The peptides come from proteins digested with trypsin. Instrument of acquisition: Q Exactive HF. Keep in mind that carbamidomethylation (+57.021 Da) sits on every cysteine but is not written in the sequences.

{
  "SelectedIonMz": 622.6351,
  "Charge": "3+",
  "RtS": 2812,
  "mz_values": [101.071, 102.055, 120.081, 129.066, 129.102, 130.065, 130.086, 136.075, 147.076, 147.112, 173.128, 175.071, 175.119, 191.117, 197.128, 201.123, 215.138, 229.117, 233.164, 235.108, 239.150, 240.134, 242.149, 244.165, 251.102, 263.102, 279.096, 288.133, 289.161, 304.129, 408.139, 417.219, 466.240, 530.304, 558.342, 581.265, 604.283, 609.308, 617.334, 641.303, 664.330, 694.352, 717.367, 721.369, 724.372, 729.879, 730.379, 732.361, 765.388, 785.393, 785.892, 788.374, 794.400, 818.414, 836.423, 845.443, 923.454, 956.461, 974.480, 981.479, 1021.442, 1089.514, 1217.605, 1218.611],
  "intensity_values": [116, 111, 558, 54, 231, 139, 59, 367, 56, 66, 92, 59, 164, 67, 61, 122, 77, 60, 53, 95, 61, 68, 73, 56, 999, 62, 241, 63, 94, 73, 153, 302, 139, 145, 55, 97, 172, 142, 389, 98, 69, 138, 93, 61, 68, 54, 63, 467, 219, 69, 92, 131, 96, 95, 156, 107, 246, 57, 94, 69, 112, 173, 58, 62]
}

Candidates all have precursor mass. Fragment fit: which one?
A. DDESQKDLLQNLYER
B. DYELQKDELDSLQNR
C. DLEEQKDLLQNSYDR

B, peptide DYELQKDELDSLQNR. Matches (b and y ions) = 3 for A, 16 for B and 2 for C.

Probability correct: 0.99
Assigned peaks: 101.071 is Q immonium, 102.055 is E immonium, 136.075 is Y immonium, 173.128 is SL-CO internal, 175.119 is y1, 201.123 is SL internal, 229.117 is LD internal, 242.149 is LQ internal, 251.102 is a2, 279.096 is b2, 289.161 is y2, 408.139 is b3, 417.219 is y3, 530.304 is y4, 609.308 is y10²⁺, 617.334 is y5, 664.330 is y11-H2O²⁺, 721.369 is y12-NH3²⁺, 729.879 is y12²⁺, 730.379 is y12²⁺ iso1, 732.361 is y6, 785.393 is y13-H2O²⁺, 785.892 is y13-NH3²⁺, 794.400 is y13²⁺, 845.443 is y7, 974.480 is y8, 1021.442 is b8, 1089.514 is y9, 1217.605 is y10, 1218.611 is y10 iso1